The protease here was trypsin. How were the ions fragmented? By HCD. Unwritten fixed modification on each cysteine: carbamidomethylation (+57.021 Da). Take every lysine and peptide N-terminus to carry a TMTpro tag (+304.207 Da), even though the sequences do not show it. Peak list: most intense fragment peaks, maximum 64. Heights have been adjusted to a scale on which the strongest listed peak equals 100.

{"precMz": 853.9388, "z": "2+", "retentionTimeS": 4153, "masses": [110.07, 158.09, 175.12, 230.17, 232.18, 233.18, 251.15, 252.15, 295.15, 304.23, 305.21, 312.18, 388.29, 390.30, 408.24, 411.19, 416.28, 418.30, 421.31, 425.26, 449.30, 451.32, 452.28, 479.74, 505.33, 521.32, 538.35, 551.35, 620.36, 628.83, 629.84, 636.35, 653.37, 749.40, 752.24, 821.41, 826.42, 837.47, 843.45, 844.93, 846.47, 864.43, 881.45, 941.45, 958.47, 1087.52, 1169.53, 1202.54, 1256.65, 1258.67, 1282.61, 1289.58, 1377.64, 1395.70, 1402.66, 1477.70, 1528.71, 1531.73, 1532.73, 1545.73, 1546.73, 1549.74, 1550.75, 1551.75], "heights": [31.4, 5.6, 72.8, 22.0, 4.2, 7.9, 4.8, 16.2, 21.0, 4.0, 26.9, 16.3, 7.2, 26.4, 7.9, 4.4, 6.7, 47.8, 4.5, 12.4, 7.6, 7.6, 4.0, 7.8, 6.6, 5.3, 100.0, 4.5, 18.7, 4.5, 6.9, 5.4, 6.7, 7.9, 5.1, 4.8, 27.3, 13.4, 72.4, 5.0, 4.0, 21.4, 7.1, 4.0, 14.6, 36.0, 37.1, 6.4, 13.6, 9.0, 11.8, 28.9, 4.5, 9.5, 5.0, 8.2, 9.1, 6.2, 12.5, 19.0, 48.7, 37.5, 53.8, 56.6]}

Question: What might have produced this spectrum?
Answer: ISDEDW[Trp->Kynurenin]DIIHR
Certainty: 0.90

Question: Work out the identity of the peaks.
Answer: y1 = 175.12, y2 = 312.18, y3 = 425.26, y4 = 538.35, y5 = 653.37, y6 = 843.45, y7 = 958.47, y7++ = 479.74, y8 = 1087.52, y9 = 1202.54, y10 = 1289.58, b1 = 418.30, b2 = 505.33, b3 = 620.36, b4 = 749.40, b5 = 864.43, b7 = 1169.53, b8 = 1282.61, b9 = 1395.70, y1-NH3 = 158.09, y2-NH3 = 295.15, y3-NH3 = 408.24, y4-NH3 = 521.32, y5-NH3 = 636.35, y6-NH3 = 826.42, y7-NH3 = 941.45, a1 = 390.30, parent-H2O++ = 844.93, int. IH = 251.15, imm(H) = 110.07, tag ion = 305.21

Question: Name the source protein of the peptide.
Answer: Peroxisomal multifunctional enzyme type 2 (HSD17B4, P51659, Homo sapiens), residues 111 to 121.